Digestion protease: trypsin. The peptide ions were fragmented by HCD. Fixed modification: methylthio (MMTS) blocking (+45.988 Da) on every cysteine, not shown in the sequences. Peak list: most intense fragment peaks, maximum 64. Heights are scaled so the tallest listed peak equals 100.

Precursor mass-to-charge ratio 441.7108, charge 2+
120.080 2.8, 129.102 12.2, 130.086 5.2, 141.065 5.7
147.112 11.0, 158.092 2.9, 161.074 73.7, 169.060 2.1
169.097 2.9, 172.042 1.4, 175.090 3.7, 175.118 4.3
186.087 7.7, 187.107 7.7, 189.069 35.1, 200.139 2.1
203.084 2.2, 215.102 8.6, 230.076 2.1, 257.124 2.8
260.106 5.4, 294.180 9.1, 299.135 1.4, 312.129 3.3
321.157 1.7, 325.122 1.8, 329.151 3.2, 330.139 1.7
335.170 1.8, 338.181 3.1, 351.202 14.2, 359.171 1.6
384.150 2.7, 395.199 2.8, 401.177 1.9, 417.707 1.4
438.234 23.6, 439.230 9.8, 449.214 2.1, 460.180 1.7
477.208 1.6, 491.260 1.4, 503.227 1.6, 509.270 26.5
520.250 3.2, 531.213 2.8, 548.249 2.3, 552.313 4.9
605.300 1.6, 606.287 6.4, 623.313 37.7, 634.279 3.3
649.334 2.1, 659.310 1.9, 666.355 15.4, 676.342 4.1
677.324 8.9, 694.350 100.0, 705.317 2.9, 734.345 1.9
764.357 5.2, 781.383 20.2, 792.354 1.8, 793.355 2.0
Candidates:
1. GMANASGFK (secure)
Modifications: none | Error: +0.6 ppm | Bond coverage: 7 of 8 | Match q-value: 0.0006 | Order taken from the database: G1-M2
Explained peaks:
| m/z | ion |
|---|---|
| 694.35 | y_7 |
| 161.07 | a_2 |
| 623.31 | y_6 |
| 189.07 | b_2 |
| 509.27 | y_5 |
| 438.23 | y_4 |
| 351.20 | y_3 |
| 129.10 | y_1-H2O |
| 147.11 | y_1 |
| 294.18 | y_2 |
| 677.32 | y_7-NH3 |
| 186.09 | internal AN |
| 606.29 | y_6-NH3 |
| 260.11 | b_3 |
| 130.09 | y_1-NH3 |
| 676.34 | y_7-H2O |
| 175.09 | internal MA-CO |
| 158.09 | internal AN-CO |
| 120.08 | immonium F |
| 257.12 | internal ANA |
| 203.08 | internal MA |
| 330.14 | internal NASG |
| 605.30 | y_6-H2O |
| 491.26 | y_5-H2O |
Apparently also in the isolation window: VDNLTYR (2+), giving y_1 175.12, b_2 215.10, y_2 338.18, y_3 439.23, y_4 552.31, y_5 666.36, y_6 781.38